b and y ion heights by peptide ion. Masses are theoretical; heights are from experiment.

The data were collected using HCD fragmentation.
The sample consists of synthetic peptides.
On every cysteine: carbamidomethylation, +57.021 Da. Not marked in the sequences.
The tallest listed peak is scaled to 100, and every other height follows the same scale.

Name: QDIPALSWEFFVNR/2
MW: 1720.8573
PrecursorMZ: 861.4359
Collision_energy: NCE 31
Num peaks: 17
175.12 3 y1
244.09 53 b2
289.16 5 y2
357.18 33 b3
388.23 4 y3
525.27 5 b5
535.30 6 y4
682.37 14 y5
683.35 17 y11++
739.89 3 y12++
811.41 14 y6
997.49 18 y7
1084.52 41 y8
1197.61 17 y9
1268.64 11 y10
1365.69 100 y11
1478.78 3 y12

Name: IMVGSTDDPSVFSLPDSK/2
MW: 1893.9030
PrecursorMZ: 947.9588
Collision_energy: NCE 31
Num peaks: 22
147.11 3 y1
234.14 35 y2
245.13 61 b2
344.20 4 b3
349.17 6 y3
401.22 4 b4
446.22 100 y4
488.25 1 b5
538.78 2 y10++
559.31 15 y5
646.34 20 y6
793.41 27 y7
819.36 3 b8
892.48 5 y8
979.51 4 y9
1076.56 43 y10
1191.59 8 y11
1306.62 6 y12
1407.66 5 y13
1494.70 3 y14
1551.72 9 y15
1650.79 4 y16

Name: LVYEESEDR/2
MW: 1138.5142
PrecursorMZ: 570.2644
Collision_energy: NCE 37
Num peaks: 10
175.12 34 y1
213.16 27 b2
290.15 19 y2
376.22 2 b3
419.19 3 y3
506.22 29 y4
635.26 46 y5
764.31 38 y6
927.37 100 y7
1026.44 10 y8

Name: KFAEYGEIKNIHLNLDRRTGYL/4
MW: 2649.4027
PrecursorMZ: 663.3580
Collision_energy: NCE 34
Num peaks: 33
132.10 8 y1
276.17 11 b2
347.21 5 b3
383.22 49 y6++
453.25 8 y11+++
476.25 8 b4
528.96 5 y13+++
554.30 8 y9++
571.66 16 y14+++
590.80 3 b10++
609.35 14 y15+++
610.84 19 y10++
639.31 5 b5
652.37 5 y16+++
671.37 22 y17+++
679.37 54 y11++
696.34 5 b6
725.73 35 y18+++
735.91 38 y12++
765.44 24 y6
768.74 11 y19+++
792.42 35 y20+++
792.93 100 y13++
825.38 16 b7
841.44 22 y21+++
856.98 59 y14++
913.52 27 y15++
938.46 5 b8
978.04 11 y16++
1006.56 43 y17++
1088.09 27 y18++
1152.61 11 y19++
1188.13 3 y20++

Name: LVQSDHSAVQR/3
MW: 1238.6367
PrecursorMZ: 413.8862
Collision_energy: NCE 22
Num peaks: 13
213.16 18 b2
303.18 1 y2
341.22 1 b3
349.19 3 y6++
402.25 2 y3
406.70 2 y7++
450.22 17 y8++
473.28 2 y4
514.25 100 y9++
560.32 5 y5
563.78 40 y10++
697.37 2 y6
899.43 1 y8

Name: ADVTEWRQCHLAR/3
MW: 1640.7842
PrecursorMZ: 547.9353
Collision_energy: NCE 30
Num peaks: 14
175.12 4 y1
187.07 10 b2
286.14 4 b3
359.24 2 y3
387.19 2 b4
470.75 4 y7++
496.30 2 y4
563.79 35 y8++
628.31 28 y9++
656.33 2 y5
678.83 100 y10++
728.37 43 y11++
784.39 2 y6
785.88 29 y12++

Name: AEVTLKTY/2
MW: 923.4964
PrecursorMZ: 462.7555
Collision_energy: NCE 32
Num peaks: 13
182.08 11 y1
201.09 100 b2
283.13 11 y2
300.16 5 b3
313.18 2 y5++
362.72 2 y6++
401.20 4 b4
411.22 45 y3
524.31 18 y4
625.36 30 y5
724.42 20 y6
743.43 3 b7
853.47 2 y7

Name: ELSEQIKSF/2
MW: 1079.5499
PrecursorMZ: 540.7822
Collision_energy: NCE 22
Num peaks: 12
166.09 100 y1
243.13 16 b2
253.12 46 y2
381.21 46 y3
419.72 13 y7++
458.24 69 b8++
494.30 28 y4
622.36 23 y5
700.35 14 b6
751.40 17 y6
838.43 57 y7
915.48 50 b8

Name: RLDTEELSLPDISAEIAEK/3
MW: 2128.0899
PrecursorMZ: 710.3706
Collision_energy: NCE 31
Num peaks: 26
147.11 8 y1
276.16 3 y2
347.19 9 y3
372.68 5 b6++
385.22 7 b3
429.22 4 b7++
460.28 10 y4
472.74 9 b8++
486.27 3 b4
536.78 59 y10++
589.32 9 y5
593.32 5 y11++
615.31 20 b5
660.36 13 y6
744.35 49 b6
747.39 34 y7
857.44 16 b7
860.47 24 y8
927.48 27 b17++
944.47 54 b8
975.50 21 y9
1057.55 43 b9
1072.55 100 y10
1185.64 3 y11
1269.63 5 b11
1272.67 3 y12

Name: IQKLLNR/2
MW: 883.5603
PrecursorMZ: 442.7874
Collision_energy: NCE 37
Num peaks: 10
175.12 36 y1
242.15 11 b2
289.16 12 y2
322.22 4 y5++
370.24 4 b3
402.25 40 y3
483.33 2 b4
515.33 70 y4
643.42 100 y5
771.48 22 y6

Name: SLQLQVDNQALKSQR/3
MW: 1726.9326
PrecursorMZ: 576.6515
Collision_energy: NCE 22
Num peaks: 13
201.12 24 b2
329.18 28 b3
390.21 3 y3
442.27 10 b4
472.77 6 y8++
518.30 1 y4
530.28 27 y9++
570.32 4 b5
579.81 51 y10++
643.84 70 y11++
669.39 2 b6
700.39 100 y12++
764.42 62 y13++

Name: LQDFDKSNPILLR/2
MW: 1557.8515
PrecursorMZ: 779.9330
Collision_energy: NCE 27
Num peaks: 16
175.12 33 y1
242.15 67 b2
357.18 50 b3
401.29 17 y3
601.85 50 y10++
611.42 67 y5
619.27 33 b5
659.36 100 y11++
723.39 50 y12++
725.47 33 y6
812.50 100 y7
940.59 67 y8
948.44 17 b8
1055.62 50 y9
1202.69 33 y10
1317.72 83 y11